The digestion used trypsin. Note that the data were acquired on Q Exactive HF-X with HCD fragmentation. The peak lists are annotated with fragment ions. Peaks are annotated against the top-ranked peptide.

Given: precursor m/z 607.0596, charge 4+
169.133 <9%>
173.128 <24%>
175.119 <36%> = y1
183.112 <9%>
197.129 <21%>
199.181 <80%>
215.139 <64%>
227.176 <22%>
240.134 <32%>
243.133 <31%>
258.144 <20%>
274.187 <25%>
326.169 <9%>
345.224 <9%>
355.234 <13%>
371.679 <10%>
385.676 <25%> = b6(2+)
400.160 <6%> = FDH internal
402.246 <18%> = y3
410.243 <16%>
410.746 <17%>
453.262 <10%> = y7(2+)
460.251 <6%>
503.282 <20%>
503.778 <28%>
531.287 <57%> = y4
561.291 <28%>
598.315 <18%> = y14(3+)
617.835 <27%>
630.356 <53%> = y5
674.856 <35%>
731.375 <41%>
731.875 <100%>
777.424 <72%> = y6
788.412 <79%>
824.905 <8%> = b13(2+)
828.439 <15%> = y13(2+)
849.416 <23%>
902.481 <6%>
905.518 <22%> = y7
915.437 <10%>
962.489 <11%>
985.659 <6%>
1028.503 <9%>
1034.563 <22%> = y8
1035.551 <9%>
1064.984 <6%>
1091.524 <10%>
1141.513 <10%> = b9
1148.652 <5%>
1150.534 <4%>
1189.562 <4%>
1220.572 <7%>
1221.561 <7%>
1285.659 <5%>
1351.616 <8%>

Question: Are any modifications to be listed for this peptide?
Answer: Yes, the peptide carries acetylation on the N-terminus.

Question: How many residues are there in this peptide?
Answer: 19 residues in total.

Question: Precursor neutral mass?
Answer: 2424.209 Da. Working: subtract the proton mass 1.00728 from the m/z, then multiply by 4.

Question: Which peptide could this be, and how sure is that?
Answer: (+42.01)-AEKFDHLEEHLEKFVENIR
Conf.: 0.99

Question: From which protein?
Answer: Mediator of RNA polymerase II transcription subunit 10 (Med10, Q9CXU0), residues 2 to 20.

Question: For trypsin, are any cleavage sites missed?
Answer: 2, located after K3 and K13.

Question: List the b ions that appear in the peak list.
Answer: b6, b9 and b13.

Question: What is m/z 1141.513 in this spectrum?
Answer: m/z 1141.513 = b9; the first 9 residues (AEKFDHLEE), charge 1+.